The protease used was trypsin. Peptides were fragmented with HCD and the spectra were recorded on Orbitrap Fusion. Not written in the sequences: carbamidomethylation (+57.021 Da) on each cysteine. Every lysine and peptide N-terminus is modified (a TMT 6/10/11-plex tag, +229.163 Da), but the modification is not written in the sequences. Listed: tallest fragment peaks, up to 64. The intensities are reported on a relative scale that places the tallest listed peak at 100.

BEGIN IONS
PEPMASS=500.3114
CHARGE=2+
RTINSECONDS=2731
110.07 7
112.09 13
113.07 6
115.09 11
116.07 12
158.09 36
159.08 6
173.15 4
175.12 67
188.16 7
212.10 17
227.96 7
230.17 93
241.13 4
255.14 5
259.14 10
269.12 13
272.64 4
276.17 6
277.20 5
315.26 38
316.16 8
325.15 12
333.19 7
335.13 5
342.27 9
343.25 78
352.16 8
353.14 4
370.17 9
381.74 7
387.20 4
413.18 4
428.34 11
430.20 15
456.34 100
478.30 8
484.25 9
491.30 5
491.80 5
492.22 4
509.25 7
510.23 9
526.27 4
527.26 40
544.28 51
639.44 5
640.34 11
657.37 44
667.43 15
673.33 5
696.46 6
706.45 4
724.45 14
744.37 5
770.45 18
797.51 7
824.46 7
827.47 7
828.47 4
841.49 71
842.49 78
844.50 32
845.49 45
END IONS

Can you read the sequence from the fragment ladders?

Precursor m/z 500.3114, charge 2+, neutral mass 998.608 Da.

The y series is read from the C-terminus and starts from water plus a proton (19.018):
y1 175.12: +156.10 = R
y2 276.17: +101.05 = T
y3 333.19: +57.02 = G
y5 544.28: +211.09 = a gap that may be N + P (this step gives no order)
y6 657.37: +113.09 = L/I
From the end of the y ladder to the whole peptide (MH+): 342.25 = L/I with the terminal +229.16

b ladder as read from the N-terminus, with a proton (1.007) as the base:
b1 343.25: +342.24 = L/I with the terminal +229.16
b2 456.34: +113.09 = L/I
b4 667.43: +211.09 = a gap that may be N + P (this step gives no order)
b5 724.45: +57.02 = G
Last b -> MH+ - H2O (whole peptide): 257.15 = a gap that may be R + T (this step gives no order)

These steps get as far as LL<gap 211.09>GTR, leaving the gaps open. Any L could be I.

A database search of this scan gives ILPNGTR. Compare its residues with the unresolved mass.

- PN: calculated 211.096, observed 211.09
Peptide mass: 998.608 Da (calculated).

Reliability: almost certain, 98%
Assignments: 112.09 -> imm R-NH3, 158.09 -> y_1-NH3, 159.08 -> internal GT, 175.12 -> y_1, 212.10 -> internal PN, 230.17 -> intact tag, 259.14 -> y_2-NH3, 269.12 -> internal PNG, 272.64 -> y_5++, 276.17 -> y_2, 315.26 -> a_1, 316.16 -> y_3-NH3, 333.19 -> y_3, 343.25 -> b_1, 370.17 -> internal PNGT, 428.34 -> a_2, 430.20 -> y_4-NH3, 456.34 -> b_2, 491.30 -> p-H2O++, 491.80 -> p-NH3++, 526.27 -> y_5-H2O, 527.26 -> y_5-NH3, 544.28 -> y_5, 639.44 -> a_4, 640.34 -> y_6-NH3, 657.37 -> y_6, 667.43 -> b_4, 696.46 -> a_5, 706.45 -> b_5-H2O, 724.45 -> b_5